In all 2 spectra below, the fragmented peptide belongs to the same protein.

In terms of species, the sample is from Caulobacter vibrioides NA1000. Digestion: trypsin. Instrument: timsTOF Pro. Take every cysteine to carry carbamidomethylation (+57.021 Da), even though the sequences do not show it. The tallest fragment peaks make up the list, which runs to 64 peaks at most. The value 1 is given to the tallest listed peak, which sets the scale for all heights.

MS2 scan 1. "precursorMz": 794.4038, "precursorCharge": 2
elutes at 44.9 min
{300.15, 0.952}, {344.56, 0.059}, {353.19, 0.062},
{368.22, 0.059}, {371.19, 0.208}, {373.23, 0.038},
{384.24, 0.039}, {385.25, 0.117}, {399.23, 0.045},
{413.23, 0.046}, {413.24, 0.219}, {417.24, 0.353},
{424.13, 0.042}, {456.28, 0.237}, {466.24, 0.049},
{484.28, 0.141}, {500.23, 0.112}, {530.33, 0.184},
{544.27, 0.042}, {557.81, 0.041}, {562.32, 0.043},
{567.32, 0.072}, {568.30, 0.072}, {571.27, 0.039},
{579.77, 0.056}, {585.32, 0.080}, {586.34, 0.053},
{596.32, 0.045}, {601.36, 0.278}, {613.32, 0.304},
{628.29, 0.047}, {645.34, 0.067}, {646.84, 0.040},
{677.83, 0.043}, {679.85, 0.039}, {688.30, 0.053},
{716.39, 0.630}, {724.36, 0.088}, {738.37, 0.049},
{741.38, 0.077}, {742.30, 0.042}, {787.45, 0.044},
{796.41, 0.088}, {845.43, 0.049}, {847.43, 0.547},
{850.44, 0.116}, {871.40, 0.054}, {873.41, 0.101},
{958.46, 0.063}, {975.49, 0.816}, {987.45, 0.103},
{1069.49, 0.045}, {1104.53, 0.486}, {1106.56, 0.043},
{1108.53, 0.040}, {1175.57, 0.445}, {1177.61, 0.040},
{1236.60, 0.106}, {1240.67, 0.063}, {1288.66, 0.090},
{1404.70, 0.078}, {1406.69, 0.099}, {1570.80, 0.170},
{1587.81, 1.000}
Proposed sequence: LADLAEQMDAIEIR (99%)
Ions assigned:
b3	300.15
int(ADLA)	371.19
a4	385.25
y3-H2O	399.23
b4	413.24
y3	417.24
a5	456.28
b5	484.28
y4	530.33
y10-NH3²⁺	579.77
y5	601.36
b6	613.32
y6	716.39
b7-NH3	724.36
b7	741.38
y7	847.43
y8-NH3	958.46
y8	975.49
b9	987.45
y9	1104.53
y10	1175.57
y11	1288.66
parent	1587.81

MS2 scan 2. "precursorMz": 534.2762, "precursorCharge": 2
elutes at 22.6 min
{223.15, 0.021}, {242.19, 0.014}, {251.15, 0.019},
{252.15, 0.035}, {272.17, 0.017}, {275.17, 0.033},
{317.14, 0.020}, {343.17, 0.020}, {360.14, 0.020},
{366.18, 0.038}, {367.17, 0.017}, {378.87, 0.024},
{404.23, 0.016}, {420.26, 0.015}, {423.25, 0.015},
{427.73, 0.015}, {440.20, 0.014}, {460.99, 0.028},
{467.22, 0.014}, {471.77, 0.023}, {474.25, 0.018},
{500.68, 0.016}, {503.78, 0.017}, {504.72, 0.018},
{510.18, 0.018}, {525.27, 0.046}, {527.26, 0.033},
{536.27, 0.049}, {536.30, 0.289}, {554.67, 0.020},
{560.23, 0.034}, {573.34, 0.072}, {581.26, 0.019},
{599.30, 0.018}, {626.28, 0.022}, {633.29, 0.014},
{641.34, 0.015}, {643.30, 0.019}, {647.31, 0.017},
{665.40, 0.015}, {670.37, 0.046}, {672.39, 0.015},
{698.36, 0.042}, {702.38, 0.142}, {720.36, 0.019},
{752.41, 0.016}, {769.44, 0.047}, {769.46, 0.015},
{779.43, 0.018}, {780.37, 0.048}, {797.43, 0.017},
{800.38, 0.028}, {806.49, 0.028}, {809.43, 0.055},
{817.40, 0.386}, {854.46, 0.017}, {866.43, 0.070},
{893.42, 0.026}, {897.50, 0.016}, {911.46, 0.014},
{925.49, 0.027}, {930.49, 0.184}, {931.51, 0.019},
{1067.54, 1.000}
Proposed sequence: HLDEGLIDR (99%)
Ions assigned:
a2	223.15
b2	251.15
b3	366.18
parent-H2O²⁺	525.27
y5	573.34
b6-H2O	647.31
y6	702.38
y7-NH3	800.38
y7	817.40
y8	930.49
parent	1067.54

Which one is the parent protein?
Methionine--tRNA ligase (metG, B8H5U4).

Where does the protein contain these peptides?
HLDEGLIDR (221-229), LADLAEQMDAIEIR (438-451).

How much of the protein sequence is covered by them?
Sequence coverage is 4% (23 of 569 residues).